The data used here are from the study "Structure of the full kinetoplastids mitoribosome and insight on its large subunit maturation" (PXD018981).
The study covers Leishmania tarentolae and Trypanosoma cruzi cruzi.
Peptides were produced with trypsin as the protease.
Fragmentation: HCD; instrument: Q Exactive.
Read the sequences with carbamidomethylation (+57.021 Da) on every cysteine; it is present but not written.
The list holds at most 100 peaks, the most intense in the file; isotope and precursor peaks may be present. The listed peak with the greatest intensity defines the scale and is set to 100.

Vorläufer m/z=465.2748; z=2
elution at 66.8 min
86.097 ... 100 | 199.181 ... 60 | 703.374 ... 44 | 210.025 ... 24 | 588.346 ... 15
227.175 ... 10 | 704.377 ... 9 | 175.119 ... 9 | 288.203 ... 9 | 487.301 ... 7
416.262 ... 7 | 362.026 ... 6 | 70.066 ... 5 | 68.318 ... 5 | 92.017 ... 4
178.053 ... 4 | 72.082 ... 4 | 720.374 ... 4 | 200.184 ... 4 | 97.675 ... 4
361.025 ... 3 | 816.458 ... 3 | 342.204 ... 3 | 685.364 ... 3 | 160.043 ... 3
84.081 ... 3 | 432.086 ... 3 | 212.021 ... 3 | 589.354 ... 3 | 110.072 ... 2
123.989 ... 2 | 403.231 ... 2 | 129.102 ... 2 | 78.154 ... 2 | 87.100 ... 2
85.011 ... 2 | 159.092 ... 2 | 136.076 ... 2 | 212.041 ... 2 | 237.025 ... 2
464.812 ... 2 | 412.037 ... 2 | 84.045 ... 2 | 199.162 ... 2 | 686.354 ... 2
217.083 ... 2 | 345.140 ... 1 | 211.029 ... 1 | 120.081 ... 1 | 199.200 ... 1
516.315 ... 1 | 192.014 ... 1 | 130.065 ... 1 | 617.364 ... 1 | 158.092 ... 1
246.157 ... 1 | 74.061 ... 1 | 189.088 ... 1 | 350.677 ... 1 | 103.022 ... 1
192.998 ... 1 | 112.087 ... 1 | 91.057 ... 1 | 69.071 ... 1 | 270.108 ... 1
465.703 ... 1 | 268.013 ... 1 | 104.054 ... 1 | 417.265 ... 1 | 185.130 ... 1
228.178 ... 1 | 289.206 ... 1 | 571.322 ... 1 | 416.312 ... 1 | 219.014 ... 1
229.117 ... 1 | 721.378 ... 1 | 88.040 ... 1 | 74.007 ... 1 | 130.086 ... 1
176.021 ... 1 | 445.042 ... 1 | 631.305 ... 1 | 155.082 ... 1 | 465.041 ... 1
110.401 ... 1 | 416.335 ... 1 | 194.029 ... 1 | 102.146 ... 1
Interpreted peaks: 86.097 immonium L/I, 199.181 a2+, 703.374 y7+, 588.346 y6+, 227.175 b2+, 704.377 y7+ iso1, 175.119 y1+, 487.301 y5+, 416.262 y4+, 200.184 a2+ iso1, 816.458 y8+, 342.204 b3+, 685.364 y7-H2O+, 589.354 y6+ iso1, 87.100 immonium L/I iso1, 686.354 y7-NH3+, 217.083 internal DT, 345.140 internal DTAG, 158.092 y1-NH3+, 246.157 y2+, 74.061 immonium T, 189.088 internal DT-CO, 112.087 immonium R-NH3, 417.265 y4+ iso1, 185.130 internal LA, 228.178 b2+ iso1, 571.322 y6-NH3+, 229.117 internal ID, 88.040 immonium D
Best hit: LIDTAGLAR 0.99
Error: +0.9 ppm; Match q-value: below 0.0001; Protein: GTP-binding protein-like protein (LtaPh_2602600, A0A640KJ98); Residues: 387-395; Precursor neutral mass: 928.535 Da